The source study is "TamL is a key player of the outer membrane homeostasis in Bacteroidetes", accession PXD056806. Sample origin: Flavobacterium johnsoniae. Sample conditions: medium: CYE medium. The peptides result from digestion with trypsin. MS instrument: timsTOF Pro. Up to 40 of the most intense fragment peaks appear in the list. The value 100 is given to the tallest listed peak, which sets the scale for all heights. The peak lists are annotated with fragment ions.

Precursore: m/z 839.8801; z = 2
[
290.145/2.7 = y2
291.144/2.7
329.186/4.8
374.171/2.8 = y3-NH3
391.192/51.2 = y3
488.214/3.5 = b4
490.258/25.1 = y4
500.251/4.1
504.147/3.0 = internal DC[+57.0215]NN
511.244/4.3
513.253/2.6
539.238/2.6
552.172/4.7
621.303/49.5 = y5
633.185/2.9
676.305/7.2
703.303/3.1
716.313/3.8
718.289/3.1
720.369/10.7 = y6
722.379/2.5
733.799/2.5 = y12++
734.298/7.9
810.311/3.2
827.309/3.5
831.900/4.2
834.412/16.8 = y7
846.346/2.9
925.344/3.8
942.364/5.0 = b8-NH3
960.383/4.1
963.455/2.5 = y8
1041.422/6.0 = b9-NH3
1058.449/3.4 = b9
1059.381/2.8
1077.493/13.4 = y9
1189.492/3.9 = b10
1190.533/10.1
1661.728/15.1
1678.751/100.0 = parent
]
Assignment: VLDC[+57.0215]NNENVMVTDR [99%]
Formula: C66H111N21O26S2
Share of listed intensity explained: 74%
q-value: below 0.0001
Order not fixed by the main ion series: V1-L2, D3-C4, D13-R14